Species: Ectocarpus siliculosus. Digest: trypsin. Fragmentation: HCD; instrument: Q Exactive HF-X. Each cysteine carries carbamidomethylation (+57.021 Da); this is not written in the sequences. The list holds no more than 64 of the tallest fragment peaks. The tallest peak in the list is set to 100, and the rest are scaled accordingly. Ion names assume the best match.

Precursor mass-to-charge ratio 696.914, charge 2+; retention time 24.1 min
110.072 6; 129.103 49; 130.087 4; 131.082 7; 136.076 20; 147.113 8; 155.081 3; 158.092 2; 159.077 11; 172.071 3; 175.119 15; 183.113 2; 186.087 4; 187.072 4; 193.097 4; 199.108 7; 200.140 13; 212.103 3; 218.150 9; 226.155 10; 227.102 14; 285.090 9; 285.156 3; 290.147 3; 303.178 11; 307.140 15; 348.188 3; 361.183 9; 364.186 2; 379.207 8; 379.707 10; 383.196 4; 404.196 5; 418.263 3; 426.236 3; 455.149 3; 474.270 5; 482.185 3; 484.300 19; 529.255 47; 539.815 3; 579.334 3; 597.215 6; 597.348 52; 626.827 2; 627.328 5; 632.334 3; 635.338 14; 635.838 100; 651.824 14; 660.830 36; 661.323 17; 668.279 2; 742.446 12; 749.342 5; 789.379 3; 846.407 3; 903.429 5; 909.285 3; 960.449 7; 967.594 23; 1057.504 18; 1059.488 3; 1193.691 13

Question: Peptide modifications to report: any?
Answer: Modifications to report: none.

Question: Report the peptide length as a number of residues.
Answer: Peptide length = 13 residues.

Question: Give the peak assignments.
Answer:
y1 +K 147.113
y2 +A 218.150
y4 +SI 418.263
y7 +PQV 742.446
y9 +PK 967.594
y9^2 484.300
y11 +PE 1193.691
y11^2 597.348
b2 +AK 200.140
b4 +PE 426.236
y1-H2O 129.103
y1-NH3 130.087
y10-H2O^2 539.815
b2-NH3 183.113
b11-H2O^2 579.334

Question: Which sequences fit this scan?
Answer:
#1 AKPEPKPQVSIAK 0.99

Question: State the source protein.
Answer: Uncharacterized protein (Esi_0109_0024, D7FHL4), residues 20 to 32; number of other genes with the same peptide: 1.

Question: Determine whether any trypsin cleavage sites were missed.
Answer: None were missed.

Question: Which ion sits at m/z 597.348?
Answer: At m/z 597.348 the ion is y11^2, which denotes the last 11 residues (PEPKPQVSIAK), charge 2+.

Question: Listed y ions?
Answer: y1, y2, y4, y7, y9 and y11.